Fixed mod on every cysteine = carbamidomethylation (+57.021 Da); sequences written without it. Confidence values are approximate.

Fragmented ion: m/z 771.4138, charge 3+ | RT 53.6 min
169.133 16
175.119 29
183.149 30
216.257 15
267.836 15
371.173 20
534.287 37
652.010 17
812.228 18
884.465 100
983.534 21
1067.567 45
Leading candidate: LHRPVTFTDYVVPLCLPER - toss-up
Precursor neutral mass: 2311.220 Da
Fragment matches: 175.119 [y1 +R]; 884.465 [y7]; 983.534 [y8 +V]; 1067.567 [b9]; 534.287 [b9^2]; 371.173 [int(PLC)]

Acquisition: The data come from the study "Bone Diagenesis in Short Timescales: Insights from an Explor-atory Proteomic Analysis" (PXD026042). The analysed material came from Rattus rattus. Exploratory bottom-up proteomics of rat limb bones to see how post-mortem conditions affect bone protein decay over short forensic timescales. Whole carcasses and excised fleshed limbs were exposed on a plastic surface, and defleshed bones were buried in soil. Samples were retrieved at intervals over 28 weeks, with 0-week controls. Bone decalcified in 10% formic acid; the insoluble pellet was extracted with guanidine hydrochloride, buffer-exchanged, reduced, alkylated, trypsin-digested and C18-desalted; nanoLC-MS/MS on a Q Exactive Plus with a top-10 DDA method. Sample details: material: limb bone; extract: acid-insoluble guanidine hydrochloride extract. The digest was prepared with trypsin.